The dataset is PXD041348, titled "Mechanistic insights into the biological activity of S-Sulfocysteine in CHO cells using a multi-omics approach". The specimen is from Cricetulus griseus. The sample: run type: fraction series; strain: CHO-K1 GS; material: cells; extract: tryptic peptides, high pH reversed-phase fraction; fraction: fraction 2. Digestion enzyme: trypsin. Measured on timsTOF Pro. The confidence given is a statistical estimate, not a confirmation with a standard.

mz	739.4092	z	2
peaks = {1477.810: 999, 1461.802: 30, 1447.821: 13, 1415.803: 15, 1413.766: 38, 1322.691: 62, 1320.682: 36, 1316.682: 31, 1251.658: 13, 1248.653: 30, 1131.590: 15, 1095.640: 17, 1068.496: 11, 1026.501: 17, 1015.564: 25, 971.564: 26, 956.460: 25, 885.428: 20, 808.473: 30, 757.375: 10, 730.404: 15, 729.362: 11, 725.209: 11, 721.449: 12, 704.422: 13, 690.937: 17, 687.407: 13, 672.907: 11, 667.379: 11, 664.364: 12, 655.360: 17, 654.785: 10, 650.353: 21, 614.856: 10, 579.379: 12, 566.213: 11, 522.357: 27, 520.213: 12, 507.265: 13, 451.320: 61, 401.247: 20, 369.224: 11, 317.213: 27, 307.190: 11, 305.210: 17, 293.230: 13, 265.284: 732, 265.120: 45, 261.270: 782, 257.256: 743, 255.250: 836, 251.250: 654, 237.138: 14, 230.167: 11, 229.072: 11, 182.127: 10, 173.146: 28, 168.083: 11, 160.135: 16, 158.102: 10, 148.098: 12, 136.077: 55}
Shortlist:
1. [TMTpro]-SDYSQAAK[TMTpro] [0.90]
Mods: a TMTpro tag on the N-terminus and a TMTpro tag on K8
Chemical formula: C52[13C]14H106N12[15N]4O21
Explained intensity: 22%
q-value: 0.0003
Measured neutral mass: 1476.804 Da
Peak assignments: 1477.81 -> precursor+, 451.32 -> y1+, 136.08 -> imm. Y, 808.47 -> y5+, 522.36 -> y2+, 971.56 -> y6+, 956.46 -> b6+, 885.43 -> b5+, 730.40 -> precursor-H2O++, 704.42 -> y4-NH3+, 507.27 -> b2+, 721.45 -> y4+, 757.38 -> b4+